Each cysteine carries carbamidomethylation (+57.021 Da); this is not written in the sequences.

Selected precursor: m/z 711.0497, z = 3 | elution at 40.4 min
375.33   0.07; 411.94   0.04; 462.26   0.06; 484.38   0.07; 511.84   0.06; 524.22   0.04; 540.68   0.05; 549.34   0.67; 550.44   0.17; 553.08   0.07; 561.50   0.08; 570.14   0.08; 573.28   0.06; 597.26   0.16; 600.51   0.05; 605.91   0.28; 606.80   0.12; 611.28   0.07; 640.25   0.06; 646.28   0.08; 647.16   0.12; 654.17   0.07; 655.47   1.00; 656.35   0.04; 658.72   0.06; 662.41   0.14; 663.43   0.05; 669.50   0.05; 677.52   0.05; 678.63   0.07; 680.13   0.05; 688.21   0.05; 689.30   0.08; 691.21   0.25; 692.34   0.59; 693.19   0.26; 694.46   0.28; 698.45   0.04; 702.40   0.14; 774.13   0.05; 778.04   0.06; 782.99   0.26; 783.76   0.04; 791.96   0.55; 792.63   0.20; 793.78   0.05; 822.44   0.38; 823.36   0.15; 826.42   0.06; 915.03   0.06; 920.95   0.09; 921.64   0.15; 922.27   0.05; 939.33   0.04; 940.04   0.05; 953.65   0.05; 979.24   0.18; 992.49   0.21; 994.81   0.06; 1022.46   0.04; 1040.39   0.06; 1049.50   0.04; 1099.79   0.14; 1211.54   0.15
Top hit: SPTVVKGVAGGSVAVLCPYNR, probability 99%
Theoretical neutral mass: 2130.1256 Da
Explained intensity: 62%
Bonds covered: 9 of 20
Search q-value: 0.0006
Source protein: Polymeric immunoglobulin receptor (PIGR, P01833)
Precursor neutral mass: 2130.127 Da
Order not fixed by the main ion series: S1-V5, K6-G7, V8-G11, S12-V13, L16-C17, P18-Y19
Assignments:
* 549.34 = y(4)
* 822.44 = y(6) +LC
* 921.64 = y(7) +V
* 992.49 = y(8) +A
* 484.38 = b(5)
* 669.50 = b(7) +KG
* 953.65 = b(11)
* 605.91 = b(14)^2 +SVA
* 655.47 = b(15)^2 +V
* 791.96 = b(17)^2 +LC
* 922.27 = b(19)^2 +PY
* 979.24 = b(20)^2 +N
* 691.21 = y(5)-18
* 692.34 = y(5)-17
* 561.50 = b(13)-18^2
* 782.99 = b(17)-18^2
* 647.16 = y(12)^2 or b(15)-17^2
* 550.44 = y(4) M+1
* 693.19 = y(5)-17 M+1
* 823.36 = y(6) M+1

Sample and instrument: The biological source of the sample is Homo sapiens. Conditions of this sample: run type: fraction series; strain: OECM-1 and SCC4 cell lysate (mixed); material: antigens immunoprecipitated with salivary IgA; treatment: pull-down with pooled salivary IgA (peptide M beads); extract: SDS-PAGE in-gel tryptic digest; fraction: gel slice 04. The protein sample was treated with trypsin for digestion. The measurements used LTQ Orbitrap XL as the mass spectrometer and CID for fragmentation. Fragment m/z values are accurate only to about 0.5.